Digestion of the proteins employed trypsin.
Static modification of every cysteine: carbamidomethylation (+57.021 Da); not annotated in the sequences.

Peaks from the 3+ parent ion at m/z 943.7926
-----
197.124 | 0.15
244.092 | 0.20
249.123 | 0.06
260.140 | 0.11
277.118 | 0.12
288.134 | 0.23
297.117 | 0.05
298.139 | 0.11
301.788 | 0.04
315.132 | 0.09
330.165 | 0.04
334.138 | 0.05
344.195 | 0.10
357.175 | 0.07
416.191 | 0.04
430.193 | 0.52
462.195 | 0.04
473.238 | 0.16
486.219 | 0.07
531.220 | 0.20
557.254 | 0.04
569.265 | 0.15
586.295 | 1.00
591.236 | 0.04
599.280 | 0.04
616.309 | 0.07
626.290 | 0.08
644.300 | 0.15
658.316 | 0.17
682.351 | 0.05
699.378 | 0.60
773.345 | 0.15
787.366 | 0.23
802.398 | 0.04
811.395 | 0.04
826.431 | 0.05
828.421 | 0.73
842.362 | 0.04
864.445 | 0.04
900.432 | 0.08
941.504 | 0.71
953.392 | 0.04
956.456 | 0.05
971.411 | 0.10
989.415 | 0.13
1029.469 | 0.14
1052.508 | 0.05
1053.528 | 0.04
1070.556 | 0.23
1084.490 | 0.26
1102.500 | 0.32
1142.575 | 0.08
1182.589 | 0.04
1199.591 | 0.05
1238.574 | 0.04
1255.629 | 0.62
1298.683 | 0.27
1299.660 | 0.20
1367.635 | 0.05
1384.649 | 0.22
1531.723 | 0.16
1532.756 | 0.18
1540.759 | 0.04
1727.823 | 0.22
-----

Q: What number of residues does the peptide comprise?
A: Number of residues: 24.

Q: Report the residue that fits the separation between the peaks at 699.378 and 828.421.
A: Measured gap 129.043 versus residue mass 129.043: a match to glutamate (E).

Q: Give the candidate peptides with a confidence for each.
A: TWQDIESELPVFEGQELEIRPAEN
Probability correct: 0.99

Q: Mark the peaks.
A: 244.092 [y2-H2O] | 249.123 [int FE-CO] | 260.140 [a2] | 277.118 [int FE] | 288.134 [b2] | 298.139 [int PAE] | 315.132 [y3-H2O] | 330.165 [int IES] | 334.138 [int FEG] | 344.195 [int PVF] | 357.175 [int QDI] | 416.191 [b3] | 430.193 [y4] | 462.195 [int FEGQ] | 473.238 [int PVFE] | 486.219 [int QDIE] | 531.220 [b4] | 569.265 [y5-NH3] | 586.295 [y5] | 616.309 [a5] | 626.290 [b5-H2O] | 644.300 [b5] | 658.316 [int PVFEGQ] | 682.351 [y6-NH3] | 699.378 [y6] | 773.345 [b6] | 811.395 [y7-NH3] | 828.421 [y7] | 842.362 [b7-H2O] | 864.445 [y15²⁺] | 941.504 [y8] | 971.411 [b8-H2O] | 989.415 [b8] | 1053.528 [y9-NH3] | 1070.556 [y9] | 1084.490 [b9-H2O] | 1102.500 [b9] | 1255.629 [y11] | 1367.635 [y12-NH3] | 1384.649 [y12] | 1531.723 [y13]

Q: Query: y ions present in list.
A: y4, y5, y6, y7, y8, y9, y11, y12, y13 and y15.

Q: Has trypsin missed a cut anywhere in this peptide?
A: Zero.

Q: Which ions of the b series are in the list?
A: b2, b3, b4, b5, b6, b8 and b9.